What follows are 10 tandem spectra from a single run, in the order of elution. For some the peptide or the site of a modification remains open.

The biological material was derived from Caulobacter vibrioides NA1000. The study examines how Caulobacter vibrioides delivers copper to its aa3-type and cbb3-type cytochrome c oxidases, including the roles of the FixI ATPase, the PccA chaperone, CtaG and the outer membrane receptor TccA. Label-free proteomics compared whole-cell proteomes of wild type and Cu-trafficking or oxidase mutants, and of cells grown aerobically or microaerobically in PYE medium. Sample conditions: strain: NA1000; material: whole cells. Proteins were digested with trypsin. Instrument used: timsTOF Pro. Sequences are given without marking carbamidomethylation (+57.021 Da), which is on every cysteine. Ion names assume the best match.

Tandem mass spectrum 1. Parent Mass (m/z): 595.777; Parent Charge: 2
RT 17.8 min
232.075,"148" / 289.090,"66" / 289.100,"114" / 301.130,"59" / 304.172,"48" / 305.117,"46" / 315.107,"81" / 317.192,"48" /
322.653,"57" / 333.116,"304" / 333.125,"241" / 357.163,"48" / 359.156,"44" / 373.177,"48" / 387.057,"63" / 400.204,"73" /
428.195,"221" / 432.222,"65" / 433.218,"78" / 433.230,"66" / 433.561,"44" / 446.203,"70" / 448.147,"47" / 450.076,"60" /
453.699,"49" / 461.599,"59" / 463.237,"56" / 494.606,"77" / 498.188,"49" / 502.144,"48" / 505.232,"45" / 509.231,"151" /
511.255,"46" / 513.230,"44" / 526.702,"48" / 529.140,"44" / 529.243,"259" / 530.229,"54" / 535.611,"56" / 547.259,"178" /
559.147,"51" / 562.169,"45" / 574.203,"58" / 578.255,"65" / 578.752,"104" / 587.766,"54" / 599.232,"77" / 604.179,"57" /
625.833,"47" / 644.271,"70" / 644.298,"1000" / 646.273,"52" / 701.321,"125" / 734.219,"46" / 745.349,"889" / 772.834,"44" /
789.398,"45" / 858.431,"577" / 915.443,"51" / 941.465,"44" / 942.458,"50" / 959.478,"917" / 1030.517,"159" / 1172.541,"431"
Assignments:
* 432.222 = y3
* 322.653 = y5^2
* 745.349 = y6
* 373.177 = y6^2
* 858.431 = y7
* 959.478 = y8
* 1030.517 = y9
* 232.075 = b2
* 333.125 = b3
* 446.203 = b4
* 547.259 = b5
* 644.298 = b6
* 941.465 = y8-H2O
* 942.458 = y8-NH3
* 315.107 = b3-H2O
* 428.195 = b4-H2O
* 529.243 = b5-H2O
Possible sequences:
  CATITPDEQR | confident, 99%
Monoisotopic mass: 1189.5397 Da

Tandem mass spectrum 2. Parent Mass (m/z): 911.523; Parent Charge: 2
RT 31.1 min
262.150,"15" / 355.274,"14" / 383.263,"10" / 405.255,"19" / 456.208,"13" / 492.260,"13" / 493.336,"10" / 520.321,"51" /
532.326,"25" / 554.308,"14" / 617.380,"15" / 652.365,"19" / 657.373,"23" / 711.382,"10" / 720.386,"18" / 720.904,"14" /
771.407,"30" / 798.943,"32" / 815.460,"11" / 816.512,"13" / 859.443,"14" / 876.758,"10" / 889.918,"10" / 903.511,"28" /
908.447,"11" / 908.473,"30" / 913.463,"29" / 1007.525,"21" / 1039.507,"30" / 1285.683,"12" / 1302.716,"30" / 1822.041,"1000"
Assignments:
* 262.150 = y2
* 657.373 = y6
* 771.407 = y8
* 908.473 = y9
* 1007.525 = y10
* 1302.716 = y13
* 720.386 = y14^2
* 383.263 = b4
* 520.321 = b5
* 617.380 = b6
* 1285.683 = y13-NH3
* 711.382 = y14-H2O^2
* 815.460 = b17-H2O^2
* 1822.041 = precursor
Possible sequences:
  LLGVHPVVVHGGGPQISR | probable, 90%
Monoisotopic mass: 1821.0373 Da

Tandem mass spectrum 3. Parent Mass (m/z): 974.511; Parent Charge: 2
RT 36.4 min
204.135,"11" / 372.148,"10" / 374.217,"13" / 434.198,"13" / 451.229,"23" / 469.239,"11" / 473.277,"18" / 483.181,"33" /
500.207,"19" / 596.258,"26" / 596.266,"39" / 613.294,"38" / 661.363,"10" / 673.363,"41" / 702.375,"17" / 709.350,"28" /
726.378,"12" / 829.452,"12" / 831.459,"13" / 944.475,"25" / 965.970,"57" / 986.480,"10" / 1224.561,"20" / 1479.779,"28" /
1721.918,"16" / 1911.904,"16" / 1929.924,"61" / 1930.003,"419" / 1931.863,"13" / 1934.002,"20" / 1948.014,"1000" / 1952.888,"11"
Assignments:
* 204.135 = y2
* 702.375 = y8
* 1479.779 = y15
* 1721.918 = y17
* 469.239 = b4
* 451.229 = b4-H2O
* 661.363 = b6-H2O
* 1948.014 = precursor
Possible sequences:
  EPNKPIGSYLFSGPTGVGK | probable, 90%
Monoisotopic mass: 1947.0102 Da
Likely co-fragmented peptide: QQDQLIDYDGVAEVAQR, charge 2, m/z 974.47; its peaks: b3 372.148, b4 500.207, b5 613.294, y6 673.363, b6 726.378, y8 829.452, y9 944.475

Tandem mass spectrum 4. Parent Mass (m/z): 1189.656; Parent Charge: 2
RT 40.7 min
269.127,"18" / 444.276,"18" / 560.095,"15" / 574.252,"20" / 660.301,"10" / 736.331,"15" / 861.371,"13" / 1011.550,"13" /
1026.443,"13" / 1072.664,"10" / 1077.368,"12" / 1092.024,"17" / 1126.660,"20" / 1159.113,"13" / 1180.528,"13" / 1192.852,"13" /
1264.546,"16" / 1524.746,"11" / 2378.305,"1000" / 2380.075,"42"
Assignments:
* 1026.443 = b9
* 269.127 = b3-H2O
* 660.301 = b6-H2O
* 2378.305 = precursor
Possible sequences:
  ANTVYEGQYLLGTSIARPLIAK | possible, 60%

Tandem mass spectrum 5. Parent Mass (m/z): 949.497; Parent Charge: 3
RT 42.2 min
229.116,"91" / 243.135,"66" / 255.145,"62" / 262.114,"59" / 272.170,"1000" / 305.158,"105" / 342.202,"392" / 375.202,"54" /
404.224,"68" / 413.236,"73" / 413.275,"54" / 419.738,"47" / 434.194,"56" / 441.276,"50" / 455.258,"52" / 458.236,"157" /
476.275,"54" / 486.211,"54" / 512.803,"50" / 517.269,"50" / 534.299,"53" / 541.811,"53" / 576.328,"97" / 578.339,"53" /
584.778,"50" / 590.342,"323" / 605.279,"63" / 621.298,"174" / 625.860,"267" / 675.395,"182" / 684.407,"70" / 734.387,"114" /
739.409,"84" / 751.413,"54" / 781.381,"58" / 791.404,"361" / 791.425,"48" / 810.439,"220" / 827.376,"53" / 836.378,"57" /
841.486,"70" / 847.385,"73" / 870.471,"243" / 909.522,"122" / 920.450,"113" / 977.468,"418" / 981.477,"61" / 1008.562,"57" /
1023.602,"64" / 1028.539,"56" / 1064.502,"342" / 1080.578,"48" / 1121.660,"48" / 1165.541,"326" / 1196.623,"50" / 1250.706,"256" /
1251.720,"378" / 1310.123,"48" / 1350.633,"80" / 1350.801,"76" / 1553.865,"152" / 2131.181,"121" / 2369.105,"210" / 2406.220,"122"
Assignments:
* 272.170 = y2
* 458.236 = y4
* 621.298 = y5
* 734.387 = y6
* 791.404 = y7
* 920.450 = y8
* 977.468 = y9
* 1064.502 = y10
* 1165.541 = y11
* 1350.633 = y14
* 2406.220 = y24
* 229.116 = b2
* 342.202 = b3
* 441.276 = b4
* 870.471 = b8
* 590.342 = b11^2
* 1250.706 = b12
* 625.860 = b12^2
* 675.395 = b13^2
* 1553.865 = b15
* 1028.539 = b21^2
* 255.145 = y2-NH3
* 413.275 = a4
* 243.135 = int(EL)
* 375.202 = int(AVFG)
* 1251.720 = b12+i
Possible sequences:
  VELVASDRPVIAVFGGATSGEGLYADPR | confident, 99%
Monoisotopic mass: 2845.4610 Da

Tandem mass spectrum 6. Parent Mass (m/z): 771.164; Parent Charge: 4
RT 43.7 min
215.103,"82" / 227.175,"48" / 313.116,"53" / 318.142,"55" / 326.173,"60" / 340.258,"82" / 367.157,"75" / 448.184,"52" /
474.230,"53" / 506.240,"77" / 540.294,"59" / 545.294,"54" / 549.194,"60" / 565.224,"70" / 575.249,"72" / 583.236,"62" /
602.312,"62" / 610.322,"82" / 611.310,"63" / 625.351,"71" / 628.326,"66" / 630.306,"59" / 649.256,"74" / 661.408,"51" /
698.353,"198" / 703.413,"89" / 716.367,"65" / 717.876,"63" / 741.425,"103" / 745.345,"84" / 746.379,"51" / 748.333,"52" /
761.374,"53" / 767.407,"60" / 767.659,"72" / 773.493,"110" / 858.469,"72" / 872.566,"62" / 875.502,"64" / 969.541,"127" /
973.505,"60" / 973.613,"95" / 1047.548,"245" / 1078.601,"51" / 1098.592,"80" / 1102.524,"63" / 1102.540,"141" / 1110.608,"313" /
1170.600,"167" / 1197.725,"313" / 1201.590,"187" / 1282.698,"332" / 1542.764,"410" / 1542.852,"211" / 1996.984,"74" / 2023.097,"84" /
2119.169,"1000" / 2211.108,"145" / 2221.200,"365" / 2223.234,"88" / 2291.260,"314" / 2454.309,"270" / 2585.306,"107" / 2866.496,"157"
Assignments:
* 741.425 = y7
* 969.541 = y9
* 2119.169 = y20
* 1110.608 = y21^2
* 2291.260 = y22
* 2454.309 = y23
* 628.326 = b6
* 540.294 = y11-H2O^2
* 2866.496 = y27-NH3
* 610.322 = b6-H2O
* 611.310 = b6-NH3
* 2211.108 = b21-NH3
Possible sequences:
  VVVDNTYATPCLTRPLALGADIVVHSATK | possible, 60%

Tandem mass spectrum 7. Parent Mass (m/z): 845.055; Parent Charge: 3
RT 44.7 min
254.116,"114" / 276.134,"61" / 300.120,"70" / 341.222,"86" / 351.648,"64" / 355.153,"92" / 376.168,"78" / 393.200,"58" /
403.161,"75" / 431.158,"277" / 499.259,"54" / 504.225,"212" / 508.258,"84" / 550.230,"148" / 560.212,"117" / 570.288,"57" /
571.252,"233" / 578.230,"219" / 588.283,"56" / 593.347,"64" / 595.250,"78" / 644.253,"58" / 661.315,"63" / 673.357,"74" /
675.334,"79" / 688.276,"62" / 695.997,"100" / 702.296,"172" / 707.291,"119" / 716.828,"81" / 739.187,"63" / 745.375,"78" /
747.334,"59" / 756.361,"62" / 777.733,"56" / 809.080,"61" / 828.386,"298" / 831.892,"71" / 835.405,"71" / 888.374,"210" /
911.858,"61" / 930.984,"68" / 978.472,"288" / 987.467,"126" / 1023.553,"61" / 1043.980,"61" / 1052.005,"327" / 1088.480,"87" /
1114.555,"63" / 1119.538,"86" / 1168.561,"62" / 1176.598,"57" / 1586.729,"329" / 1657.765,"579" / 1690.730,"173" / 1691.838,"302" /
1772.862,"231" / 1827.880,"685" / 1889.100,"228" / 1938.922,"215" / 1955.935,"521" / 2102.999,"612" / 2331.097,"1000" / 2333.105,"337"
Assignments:
* 571.252 = y5
* 702.296 = y6
* 351.648 = y6^2
* 888.374 = y7
* 1088.480 = y9
* 1586.729 = y15
* 1657.765 = y16
* 1827.880 = y18
* 1955.935 = y19
* 978.472 = y19^2
* 2102.999 = y20
* 1052.005 = y20^2
* 2331.097 = y22
* 300.120 = b3
* 431.158 = b4
* 578.230 = b5
* 756.361 = y14-H2O^2
* 1938.922 = y19-NH3
* 560.212 = b5-H2O
* 688.276 = b6-H2O
* 403.161 = a4
* 550.230 = a5
* 276.134 = int(FQ)
* 376.168 = int(PMF)
* 504.225 = int(PMFQ)
Possible sequences:
  DSPMFQGLAGVGGVETVWMSHGDR | probable, 90%
Monoisotopic mass: 2532.1526 Da

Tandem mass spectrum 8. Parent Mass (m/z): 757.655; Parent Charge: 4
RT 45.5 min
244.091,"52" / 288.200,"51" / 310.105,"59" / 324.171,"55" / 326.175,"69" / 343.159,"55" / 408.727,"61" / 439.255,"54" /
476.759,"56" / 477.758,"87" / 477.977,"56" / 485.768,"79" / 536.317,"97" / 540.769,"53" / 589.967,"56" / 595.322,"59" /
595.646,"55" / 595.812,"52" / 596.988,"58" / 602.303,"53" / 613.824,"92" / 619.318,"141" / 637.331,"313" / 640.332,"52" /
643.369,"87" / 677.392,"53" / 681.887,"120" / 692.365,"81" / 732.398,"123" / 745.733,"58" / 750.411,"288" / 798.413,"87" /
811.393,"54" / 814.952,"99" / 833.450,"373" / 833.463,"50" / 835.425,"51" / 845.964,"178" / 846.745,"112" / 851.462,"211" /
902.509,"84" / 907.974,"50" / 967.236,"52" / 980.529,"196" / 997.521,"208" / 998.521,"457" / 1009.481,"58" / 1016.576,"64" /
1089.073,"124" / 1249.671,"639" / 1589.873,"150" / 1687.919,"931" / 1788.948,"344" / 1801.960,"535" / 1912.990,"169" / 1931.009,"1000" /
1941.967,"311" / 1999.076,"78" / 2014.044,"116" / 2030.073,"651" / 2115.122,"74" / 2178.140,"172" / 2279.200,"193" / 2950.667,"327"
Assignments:
* 1249.671 = y12
* 681.887 = y13^2
* 1687.919 = y16
* 1801.960 = y17
* 1931.009 = y18
* 2030.073 = y19
* 1089.073 = y20^2
* 637.331 = b7
* 750.411 = b8
* 851.462 = b9
* 998.521 = b10
* 613.824 = b12^2
* 1912.990 = y18-H2O
* 619.318 = b7-H2O
* 732.398 = b8-H2O
* 833.450 = b9-H2O
* 980.529 = b10-H2O
* 244.091 = int(EN)
* 343.159 = int(VEN)
* 439.255 = int(PDIL)
Possible sequences:
  EKGGPPALTFVENPDILATLSASGPHRPR | probable, 90%
Monoisotopic mass: 3026.5938 Da

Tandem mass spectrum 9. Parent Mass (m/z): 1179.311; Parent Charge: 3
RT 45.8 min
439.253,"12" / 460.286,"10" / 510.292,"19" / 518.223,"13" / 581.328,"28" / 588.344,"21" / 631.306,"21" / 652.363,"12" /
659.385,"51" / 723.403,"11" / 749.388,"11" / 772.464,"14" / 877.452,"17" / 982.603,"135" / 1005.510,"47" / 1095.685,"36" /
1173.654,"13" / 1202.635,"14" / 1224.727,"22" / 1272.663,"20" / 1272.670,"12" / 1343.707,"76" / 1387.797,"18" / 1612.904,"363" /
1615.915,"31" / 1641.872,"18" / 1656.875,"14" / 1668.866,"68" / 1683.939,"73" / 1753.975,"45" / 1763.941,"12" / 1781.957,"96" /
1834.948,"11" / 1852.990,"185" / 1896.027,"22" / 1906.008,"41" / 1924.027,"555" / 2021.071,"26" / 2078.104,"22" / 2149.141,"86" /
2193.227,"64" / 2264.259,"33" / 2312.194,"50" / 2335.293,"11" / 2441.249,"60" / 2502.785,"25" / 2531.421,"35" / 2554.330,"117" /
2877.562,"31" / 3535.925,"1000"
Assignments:
* 460.286 = y4
* 588.344 = y5
* 659.385 = y6
* 772.464 = y7
* 982.603 = y9
* 1095.685 = y10
* 1224.727 = y11
* 1387.797 = y12
* 1612.904 = y15
* 1683.939 = y16
* 2193.227 = y21
* 2264.259 = y22
* 2335.293 = y23
* 2531.421 = y25
* 749.388 = b8
* 877.452 = b9
* 1005.510 = b11
* 1272.670 = b14
* 1343.707 = b15
* 1668.866 = b18
* 1781.957 = b19
* 1852.990 = b20
* 1924.027 = b21
* 2021.071 = b22
* 2078.104 = b23
* 2149.141 = b24
* 2312.194 = b25
* 2441.249 = b26
* 2554.330 = b27
* 2877.562 = b30
* 1763.941 = b19-H2O
* 1906.008 = b21-H2O
* 1896.027 = a21
* 3535.925 = precursor
* 439.253 = int(PDII)
* 510.292 = int(PDIIA)
* 518.223 = int(PGAYE)
* 581.328 = int(PDIIAA)
* 631.306 = int(PGAYEL)
Possible sequences:
  GALDHLAAQGAPVAAPDIIAAPGAYELPLIAQTLAR | confident, 99%
Monoisotopic mass: 3534.9199 Da

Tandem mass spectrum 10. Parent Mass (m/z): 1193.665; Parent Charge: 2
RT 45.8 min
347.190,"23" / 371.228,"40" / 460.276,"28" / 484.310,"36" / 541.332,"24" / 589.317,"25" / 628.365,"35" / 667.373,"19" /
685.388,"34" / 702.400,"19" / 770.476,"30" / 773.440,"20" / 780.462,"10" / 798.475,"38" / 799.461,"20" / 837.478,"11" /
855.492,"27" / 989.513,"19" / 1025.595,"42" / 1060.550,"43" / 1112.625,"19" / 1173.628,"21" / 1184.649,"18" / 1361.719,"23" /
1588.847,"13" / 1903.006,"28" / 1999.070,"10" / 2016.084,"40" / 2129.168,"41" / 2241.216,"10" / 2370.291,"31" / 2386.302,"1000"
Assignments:
* 347.190 = y3
* 460.276 = y4
* 589.317 = y5
* 702.400 = y6
* 773.440 = y7
* 989.513 = y9
* 1060.550 = y10
* 1173.628 = y11
* 1361.719 = y13
* 1588.847 = y16
* 1903.006 = y20
* 2016.084 = y21
* 2129.168 = y22
* 371.228 = b4
* 484.310 = b5
* 541.332 = b6
* 628.365 = b7
* 685.388 = b8
* 798.475 = b9
* 855.492 = b10
* 1025.595 = b12
* 1112.625 = b13
* 1999.070 = y21-NH3
* 667.373 = b8-H2O
* 780.462 = b9-H2O
* 837.478 = b10-H2O
* 770.476 = a9
* 1184.649 = precursor-H2O^2
* 2386.302 = precursor
Possible sequences:
  TGVILGSGIGGLSTIADTALELEAK | probable, 90%
Monoisotopic mass: 2385.3003 Da